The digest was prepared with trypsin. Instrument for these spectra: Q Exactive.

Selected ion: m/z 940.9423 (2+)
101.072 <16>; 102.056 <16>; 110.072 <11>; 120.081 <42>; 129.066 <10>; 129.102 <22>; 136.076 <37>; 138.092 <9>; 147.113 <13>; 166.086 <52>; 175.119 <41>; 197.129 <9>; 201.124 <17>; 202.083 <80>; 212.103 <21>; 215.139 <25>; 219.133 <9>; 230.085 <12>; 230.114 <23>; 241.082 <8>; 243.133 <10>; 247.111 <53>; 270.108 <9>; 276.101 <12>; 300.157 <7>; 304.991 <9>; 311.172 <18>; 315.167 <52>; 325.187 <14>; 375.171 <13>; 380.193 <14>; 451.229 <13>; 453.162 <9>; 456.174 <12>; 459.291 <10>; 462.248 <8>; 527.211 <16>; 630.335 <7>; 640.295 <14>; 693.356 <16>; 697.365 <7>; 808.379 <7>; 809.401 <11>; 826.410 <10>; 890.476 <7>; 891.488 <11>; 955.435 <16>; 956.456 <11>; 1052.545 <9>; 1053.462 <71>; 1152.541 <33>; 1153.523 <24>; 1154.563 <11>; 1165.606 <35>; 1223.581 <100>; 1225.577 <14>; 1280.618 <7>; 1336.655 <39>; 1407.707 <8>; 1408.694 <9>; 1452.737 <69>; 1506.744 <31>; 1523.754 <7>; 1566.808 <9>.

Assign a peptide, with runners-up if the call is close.
AGTEDALAVNMDLEFER (prob. 0.99)

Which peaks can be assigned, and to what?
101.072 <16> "a2+"; 102.056 <16> "immonium E"; 110.072 <11> "unassigned"; 120.081 <42> "immonium F"; 129.066 <10> "b2+"; 129.102 <22> "unassigned"; 136.076 <37> "unassigned"; 138.092 <9> "unassigned"; 147.113 <13> "unassigned"; 166.086 <52> "unassigned"; 175.119 <41> "y1+"; 197.129 <9> "unassigned"; 201.124 <17> "unassigned"; 202.083 <80> "unassigned"; 212.103 <21> "b3-H2O+"; 215.139 <25> "unassigned"; 219.133 <9> "unassigned"; 230.085 <12> "unassigned"; 230.114 <23> "b3+"; 241.082 <8> "unassigned"; 243.133 <10> "unassigned"; 247.111 <53> "unassigned"; 270.108 <9> "unassigned"; 276.101 <12> "unassigned"; 300.157 <7> "internal-DAL"; 304.991 <9> "unassigned"; 311.172 <18> "unassigned"; 315.167 <52> "unassigned"; 325.187 <14> "unassigned"; 375.171 <13> "unassigned"; 380.193 <14> "unassigned"; 451.229 <13> "y3+"; 453.162 <9> "unassigned"; 456.174 <12> "b5-H2O+"; 459.291 <10> "unassigned"; 462.248 <8> "unassigned"; 527.211 <16> "b6-H2O+"; 630.335 <7> "unassigned"; 640.295 <14> "b7-H2O+"; 693.356 <16> "y5+"; 697.365 <7> "unassigned"; 808.379 <7> "y6+"; 809.401 <11> "unassigned"; 826.410 <10> "unassigned"; 890.476 <7> "unassigned"; 891.488 <11> "unassigned"; 955.435 <16> "unassigned"; 956.456 <11> "unassigned"; 1052.545 <9> "unassigned"; 1053.462 <71> "y8+"; 1152.541 <33> "y9+"; 1153.523 <24> "unassigned"; 1154.563 <11> "unassigned"; 1165.606 <35> "unassigned"; 1223.581 <100> "y10+"; 1225.577 <14> "unassigned"; 1280.618 <7> "unassigned"; 1336.655 <39> "y11+"; 1407.707 <8> "y12+"; 1408.694 <9> "unassigned"; 1452.737 <69> "unassigned"; 1506.744 <31> "unassigned"; 1523.754 <7> "unassigned"; 1566.808 <9> "unassigned".